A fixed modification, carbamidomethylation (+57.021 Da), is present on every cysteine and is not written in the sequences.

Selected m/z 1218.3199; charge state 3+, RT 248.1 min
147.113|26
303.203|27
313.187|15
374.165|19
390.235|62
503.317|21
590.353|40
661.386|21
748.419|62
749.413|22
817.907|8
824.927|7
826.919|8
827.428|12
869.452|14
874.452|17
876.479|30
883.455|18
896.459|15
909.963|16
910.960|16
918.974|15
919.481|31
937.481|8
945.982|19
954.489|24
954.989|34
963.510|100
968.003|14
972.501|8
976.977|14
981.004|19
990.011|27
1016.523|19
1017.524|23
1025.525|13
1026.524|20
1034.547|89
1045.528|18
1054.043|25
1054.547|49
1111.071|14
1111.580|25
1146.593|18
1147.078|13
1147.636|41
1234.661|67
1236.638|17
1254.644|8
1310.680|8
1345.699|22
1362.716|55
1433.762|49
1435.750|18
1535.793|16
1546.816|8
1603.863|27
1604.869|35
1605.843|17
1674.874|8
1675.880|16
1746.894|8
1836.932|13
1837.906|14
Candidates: {"TSANPLSTLSSHLSQQLAAAAGLAQSLASQSASISGVK": "90%"}
Mods: none
Molecular formula: C154H262N46O56
Monoisotopic mass: 3651.9068 Da
Precursor error: +8.5 ppm
Matched intensity: 80%
Source protein: Sal-like protein 1 (SALL1, Q9NSC2)
Taxon: Homo sapiens
Order not fixed by the main ion series: T1-N4, P5-S10, S11-Q16, G36-V37
Fragment annotation:
* 147.11 = y(1)
* 303.20 = y(3)
* 313.19 = int. QLA
* 374.17 = b(4)
* 390.24 = y(4)
* 503.32 = y(5)
* 590.35 = y(6)
* 661.39 = y(7)
* 748.42 = y(8)
* 817.91 = b(16)-H2O++
* 826.92 = b(16)++
* 827.43 = b(16)++ 13C
* 874.45 = b(17)-H2O++
* 876.48 = y(9)
* 883.46 = b(17)++
* 909.96 = b(18)-H2O++
* 918.97 = b(18)++
* 919.48 = b(18)++ 13C
* 945.98 = b(19)-NH3++
* 954.49 = b(19)++
* 954.99 = b(19)++ 13C
* 963.51 = y(10)
* 972.50 = b(10)
* 981.00 = b(20)-H2O++
* 990.01 = b(20)++
* 1016.52 = y(11)-H2O
* 1017.52 = y(11)-NH3
* 1025.53 = b(21)++
* 1034.55 = y(11)
* 1045.53 = b(22)-NH3++
* 1054.04 = b(22)++
* 1054.55 = b(22)++ 13C
* 1147.64 = y(12)
* 1234.66 = y(13)
* 1345.70 = b(28)++
* 1362.72 = y(14)
* 1433.76 = y(15)
* 1546.82 = y(16)
* 1603.86 = y(17)
* 1604.87 = y(17) 13C
* 1674.87 = y(18)
* 1675.88 = b(35)++
* 1836.93 = b(18)

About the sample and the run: The sample originates from Homo sapiens. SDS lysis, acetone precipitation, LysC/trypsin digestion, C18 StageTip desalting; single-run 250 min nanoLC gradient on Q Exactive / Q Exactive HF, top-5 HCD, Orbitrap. Sample details: material: cell line; strain: OVISE. Digestion: trypsin. Fragmented by HCD.